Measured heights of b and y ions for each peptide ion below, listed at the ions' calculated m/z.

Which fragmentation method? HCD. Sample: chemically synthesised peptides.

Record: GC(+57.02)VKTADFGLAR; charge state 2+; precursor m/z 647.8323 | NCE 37
1120.5455, 1 "b11"
1077.6051, 15 "y10"
978.5367, 49 "y9"
936.4244, 1 "b9"
850.4418, 100 "y8"
749.3940, 42 "y7"
732.3345, 2 "b7"
678.3569, 17 "y6"
619.3215, 3 "y11++"
617.3076, 1 "b6"
563.3300, 90 "y5"
539.3062, 1 "y10++"
489.7720, 10 "y9++"
468.7158, 1 "b9++"
445.2228, 1 "b4"
416.2616, 8 "y4"
359.2401, 2 "y3"
317.1278, 8 "b3"
246.1561, 4 "y2"
218.0594, 90 "b2"
175.1190, 22 "y1"

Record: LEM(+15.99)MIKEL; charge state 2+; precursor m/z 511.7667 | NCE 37
909.4420, 9 "y7"
780.3994, 13 "y6"
521.2098, 9 "b4"
502.3235, 21 "y4"
389.2395, 73 "y3"
243.1339, 100 "b2"
132.1019, 43 "y1"

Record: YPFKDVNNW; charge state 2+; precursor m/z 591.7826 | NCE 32
1019.4945, 30 "y8"
978.4680, 50 "b8"
922.4418, 52 "y7"
864.4250, 68 "b7"
775.3734, 27 "y6"
750.3821, 37 "b6"
651.3137, 31 "b5"
536.2867, 18 "b4"
532.2514, 4 "y4"
510.2509, 77 "y8++"
489.7376, 4 "b8++"
433.1830, 6 "y3"
432.7162, 6 "b7++"
408.1918, 32 "b3"
319.1401, 40 "y2"
261.1234, 58 "b2"
205.0972, 100 "y1"

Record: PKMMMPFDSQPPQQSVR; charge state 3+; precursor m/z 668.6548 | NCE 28
1193.5151, 17 "b10"
1141.5596, 1 "y10"
1065.4567, 5 "b9"
1026.5327, 1 "y9"
978.4246, 6 "b8"
939.5007, 3 "y8"
863.3976, 4 "b7"
811.4421, 100 "y7"
716.3292, 2 "b6"
714.3893, 28 "y6"
693.3441, 4 "y12++"
619.2764, 18 "b5"
617.3365, 2 "y5"
597.2612, 8 "b10++"
533.2319, 5 "b9++"
489.7159, 9 "b8++"
489.2780, 3 "y4"
488.2360, 4 "b4"
470.2540, 1 "y8++"
406.2247, 95 "y7++"
361.2194, 3 "y3"
357.6983, 8 "y6++"
357.1955, 1 "b3"
274.1874, 1 "y2"
226.1550, 4 "b2"
175.1190, 3 "y1"

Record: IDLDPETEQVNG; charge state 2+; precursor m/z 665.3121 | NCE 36
1041.4735, 10 "b9"
913.4149, 25 "b8"
784.3723, 16 "b7"
683.3246, 16 "b6"
457.2293, 32 "b4"
342.2024, 11 "b3"
289.1506, 8 "y3"
229.1183, 100 "b2"
190.0822, 65 "y2"

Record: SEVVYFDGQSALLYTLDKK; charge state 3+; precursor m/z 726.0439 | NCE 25
1598.8424, 1 "y14"
1451.7740, 3 "y13"
1336.7471, 3 "y12"
1151.6670, 5 "y10"
1064.6350, 2 "y9"
993.5979, 3 "y8"
980.5250, 32 "y17++"
930.9907, 67 "y16++"
881.4565, 100 "y15++"
880.5139, 3 "y7"
799.9249, 46 "y14++"
767.4298, 5 "y6"
726.3907, 41 "y13++"
668.8772, 8 "y12++"
604.3665, 3 "y5"
578.2820, 3 "b5"
503.3188, 1 "y4"
415.2187, 12 "b4"
390.2347, 2 "y3"
316.1503, 40 "b3"
275.2078, 5 "y2"
217.0819, 42 "b2"
147.1128, 3 "y1"

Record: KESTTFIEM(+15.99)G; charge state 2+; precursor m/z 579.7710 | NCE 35
936.4673, 27 "b8"
807.4247, 35 "b7"
694.3406, 63 "b6"
612.2698, 2 "y5"
547.2722, 14 "b5"
465.2014, 5 "y4"
446.2245, 5 "b4"
404.2160, 2 "b7++"
352.1173, 18 "y3"
345.1768, 7 "b3"
258.1448, 14 "b2"
223.0747, 100 "y2"

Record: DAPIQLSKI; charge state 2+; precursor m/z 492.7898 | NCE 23
853.4778, 2 "b8"
798.5084, 21 "y7"
725.3828, 3 "b7"
701.4556, 3 "y6"
588.3715, 6 "y5"
460.3130, 2 "y4"
435.2764, 2 "y8++"
427.2425, 2 "b8++"
399.7578, 100 "y7++"
347.2289, 3 "y3"
284.1241, 2 "b3"
260.1969, 3 "y2"
187.0713, 11 "b2"
132.1019, 6 "y1"

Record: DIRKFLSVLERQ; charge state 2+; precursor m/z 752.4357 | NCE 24
1201.6940, 1 "b10"
1119.6521, 2 "y9"
991.5571, 1 "y8"
731.4046, 2 "y6"
694.9222, 100 "y11++"
679.4012, 7 "b11++"
638.3802, 2 "y10++"
513.3143, 1 "b4"
385.2194, 2 "b3"
303.1775, 3 "y2"
229.1183, 2 "b2"
147.0764, 7 "y1"

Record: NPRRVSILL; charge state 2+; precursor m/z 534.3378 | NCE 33
700.4716, 16 "y6"
524.3052, 5 "b4"
477.3164, 45 "y8++"
468.7905, 100 "b8++"
428.7900, 9 "y7++"
412.2485, 37 "b7++"
368.2041, 4 "b3"
355.7065, 25 "b6++"
312.1904, 9 "b5++"
262.6562, 22 "b4++"
245.1860, 69 "y2"
132.1019, 40 "y1"

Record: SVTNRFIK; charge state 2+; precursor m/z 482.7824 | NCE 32
877.5254, 1 "y7"
818.4519, 17 "b7"
778.4570, 100 "y6"
705.3679, 24 "b6"
677.4093, 17 "y5"
563.3664, 3 "y4"
558.2994, 14 "b5"
439.2664, 10 "y7++"
409.7296, 1 "b7++"
407.2653, 2 "y3"
389.7321, 24 "y6++"
353.1876, 3 "b6++"
288.1554, 2 "b3"
279.6534, 3 "b5++"
260.1969, 6 "y2"
187.1077, 31 "b2"
147.1128, 32 "y1"